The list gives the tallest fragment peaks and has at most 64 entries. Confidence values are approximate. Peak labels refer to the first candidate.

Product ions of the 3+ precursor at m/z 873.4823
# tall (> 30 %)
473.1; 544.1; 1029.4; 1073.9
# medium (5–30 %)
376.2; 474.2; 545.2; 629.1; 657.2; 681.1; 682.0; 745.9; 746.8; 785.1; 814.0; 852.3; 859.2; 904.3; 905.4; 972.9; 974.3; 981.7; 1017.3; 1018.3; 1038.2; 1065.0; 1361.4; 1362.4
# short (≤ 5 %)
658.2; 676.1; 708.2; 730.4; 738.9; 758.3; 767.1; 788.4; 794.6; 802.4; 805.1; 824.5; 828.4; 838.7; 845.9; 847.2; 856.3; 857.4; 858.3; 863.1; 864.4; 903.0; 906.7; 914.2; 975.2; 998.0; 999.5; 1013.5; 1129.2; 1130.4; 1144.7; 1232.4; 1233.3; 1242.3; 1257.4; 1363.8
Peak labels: 376.2 -> y1; 473.1 -> y2; 544.1 -> y3; 657.2 -> y4; 758.3 -> y5; 974.3 -> y7; 1257.4 -> y10; 805.1 -> b5; 904.3 -> b6; 1017.3 -> b7; 1232.4 -> b9; 1361.4 -> b10; 1038.2 -> b17^2; 1073.9 -> b18^2; 814.0 -> b13-H2O^2; 972.9 -> b16-H2O^2 or b16-NH3^2; 1029.4 -> b17-H2O^2 or b17-NH3^2; 474.2 -> y2 iso1; 545.2 -> y3 iso1; 658.2 -> y4 iso1; 975.2 -> y7 iso1; 1018.3 -> b7 iso1; 1233.3 -> b9 iso1
Call: [+229.1629]-AEEFVVLSQEPSVSETIAPK[+229.1629]
Est. probability: 99%
Elemental formula: C112[13C]8H194N24[15N]2O38
Calculated monoisotopic mass: 2617.4256 Da
Error: -0.2 ppm
Share of listed intensity explained: 71%
Bonds covered: 11 of 19
Protein: E1A-binding protein p400 (Ep400, Q8CHI8)
Taxon: Mus musculus
Stretches of unproven order: A1-V5, S8-Q9, P11-V13, S14-E15

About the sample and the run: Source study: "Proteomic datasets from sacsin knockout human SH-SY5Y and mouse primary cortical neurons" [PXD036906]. Species: Mus musculus. The protein sample was treated with trypsin for digestion. Method used for fragmentation: CID. Fragment tolerance: 0.5 m/z.